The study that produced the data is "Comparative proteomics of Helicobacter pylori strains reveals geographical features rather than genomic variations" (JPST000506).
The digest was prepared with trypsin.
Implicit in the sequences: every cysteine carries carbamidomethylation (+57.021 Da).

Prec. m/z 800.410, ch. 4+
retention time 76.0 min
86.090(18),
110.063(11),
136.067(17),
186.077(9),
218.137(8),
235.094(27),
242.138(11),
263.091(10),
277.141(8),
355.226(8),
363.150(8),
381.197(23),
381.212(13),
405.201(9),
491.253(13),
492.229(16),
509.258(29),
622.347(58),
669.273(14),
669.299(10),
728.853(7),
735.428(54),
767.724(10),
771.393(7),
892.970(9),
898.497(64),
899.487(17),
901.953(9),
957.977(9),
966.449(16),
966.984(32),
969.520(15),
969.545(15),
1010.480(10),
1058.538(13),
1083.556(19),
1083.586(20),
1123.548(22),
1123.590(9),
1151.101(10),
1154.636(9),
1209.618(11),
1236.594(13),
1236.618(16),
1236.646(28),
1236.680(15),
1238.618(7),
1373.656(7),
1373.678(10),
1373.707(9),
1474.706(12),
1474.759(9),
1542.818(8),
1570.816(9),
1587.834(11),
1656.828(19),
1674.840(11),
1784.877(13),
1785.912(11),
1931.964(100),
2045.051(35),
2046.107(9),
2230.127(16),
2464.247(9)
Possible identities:
1. DFSYRPPFIIHTLSQELANAYLLQYAK: 99%
Modifications: none | Bond coverage: 17 of 26 | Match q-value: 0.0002 | Order taken from the database: D1-R5, P6-F8, L23-Q24, Y25-K27
Labelled peaks:
381.212,y3
622.347,y5
669.299,b5
735.428,y6
767.724,b20^3
892.970,b15-18^2
898.497,y7
901.953,b15^2
957.977,b16-17^2
969.545,y8
1010.480,b8
1058.538,b18^2
1083.586,y9
1123.548,b9
1151.101,b20^2
1154.636,y10
1236.646,b10
1373.707,b11
1474.759,b12
1570.816,b13-17
1587.834,b13
1656.828,b14-18
1674.840,b14
1784.877,b15-18
1785.912,b15-17
1931.964,b16
2045.051,b17
2230.127,b19
2464.247,b21